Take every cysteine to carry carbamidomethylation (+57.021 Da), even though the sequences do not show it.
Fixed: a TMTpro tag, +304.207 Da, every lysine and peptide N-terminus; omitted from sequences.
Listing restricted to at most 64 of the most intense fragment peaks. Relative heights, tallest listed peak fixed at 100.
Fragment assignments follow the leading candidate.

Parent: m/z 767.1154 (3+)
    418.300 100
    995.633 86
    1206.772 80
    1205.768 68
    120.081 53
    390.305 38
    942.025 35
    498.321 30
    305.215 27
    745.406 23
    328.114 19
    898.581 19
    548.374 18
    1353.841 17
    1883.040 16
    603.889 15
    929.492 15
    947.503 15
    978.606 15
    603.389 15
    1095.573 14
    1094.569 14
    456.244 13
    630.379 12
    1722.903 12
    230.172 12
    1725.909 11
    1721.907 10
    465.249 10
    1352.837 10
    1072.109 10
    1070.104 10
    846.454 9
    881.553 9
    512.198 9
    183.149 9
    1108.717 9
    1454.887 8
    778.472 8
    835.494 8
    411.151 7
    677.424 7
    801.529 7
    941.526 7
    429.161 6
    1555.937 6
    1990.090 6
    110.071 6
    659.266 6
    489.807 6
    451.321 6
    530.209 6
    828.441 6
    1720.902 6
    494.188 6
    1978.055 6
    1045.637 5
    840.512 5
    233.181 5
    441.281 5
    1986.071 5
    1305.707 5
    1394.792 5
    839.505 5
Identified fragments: y1 (451.321), y2 (548.374), y4 (801.529), y5 (898.581), y6 (995.633), y6^2 (498.321), y7 (1108.717), y8 (1205.768), y8^2 (603.389), y9 (1352.837), y14^2 (941.526), b1 (418.300), b3 (630.379), b4 (745.406), b5 (846.454), b6 (947.503), b7 (1094.569), y5-NH3 (881.553), y5-NH3^2 (441.281), y6-NH3 (978.606), y6-NH3^2 (489.807), b5-H2O (828.441), b6-H2O (929.492), a1 (390.305), internal PDD (328.114), internal PDDT (429.161), internal PDDTT (530.209), imm(F) (120.081), tag ion (305.215), y8^2 iso1 (603.889), b7 iso1 (1095.573), y8 iso1 (1206.772)
Proposed sequence: LPDDTTFPLPPPRPK - 99%
PTMs: only the fixed ones | Formula: C95[13C]14H173N21[15N]4O28 | Calculated mass: 2298.3233 Da | Precursor error: +0.5 ppm | Explained intensity: 72% | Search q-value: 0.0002 | Species: Homo sapiens | Observed mass: 2298.324 Da

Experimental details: The sample under study is from Homo sapiens. Conditions of this sample: material: cells. Proteolysis was carried out with trypsin. Peptides were fragmented with HCD.